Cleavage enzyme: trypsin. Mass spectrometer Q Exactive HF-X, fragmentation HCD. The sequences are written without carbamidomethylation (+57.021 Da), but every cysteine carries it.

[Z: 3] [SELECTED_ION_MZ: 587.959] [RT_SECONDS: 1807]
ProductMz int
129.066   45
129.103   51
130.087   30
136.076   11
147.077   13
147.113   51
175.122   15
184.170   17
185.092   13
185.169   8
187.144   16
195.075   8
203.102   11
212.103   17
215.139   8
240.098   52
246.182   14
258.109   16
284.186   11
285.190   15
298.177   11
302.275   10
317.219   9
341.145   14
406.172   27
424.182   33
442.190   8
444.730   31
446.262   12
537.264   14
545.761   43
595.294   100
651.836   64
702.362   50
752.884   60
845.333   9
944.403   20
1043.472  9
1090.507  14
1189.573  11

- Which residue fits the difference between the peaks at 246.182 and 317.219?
  The residue mass of alanine (A) is 71.037, which matches the gap of 71.037.

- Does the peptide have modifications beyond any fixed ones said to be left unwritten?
  No reportable modification.

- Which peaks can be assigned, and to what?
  {"147.113": "y1 +K", "246.182": "y2 +V", "317.219": "y3 +A", "446.262": "y4 +E", "444.730": "y8^2", "1090.507": "y10 +SD", "545.761": "y10^2", "1189.573": "y11 +V", "595.294": "y11^2", "651.836": "y12^2 +I", "702.362": "y13^2 +T", "752.884": "y14^2 +T", "258.109": "b2 +EQ", "129.103": "y1-H2O", "130.087": "y1-NH3", "240.098": "b2-H2O", "341.145": "b3-H2O", "442.190": "b4-H2O", "185.092": "TT-H2O internal", "187.144": "TI-CO internal", "203.102": "TT internal", "215.139": "TI internal"}

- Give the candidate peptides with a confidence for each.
  * EQTTIVSDGRNDEAVK | 99%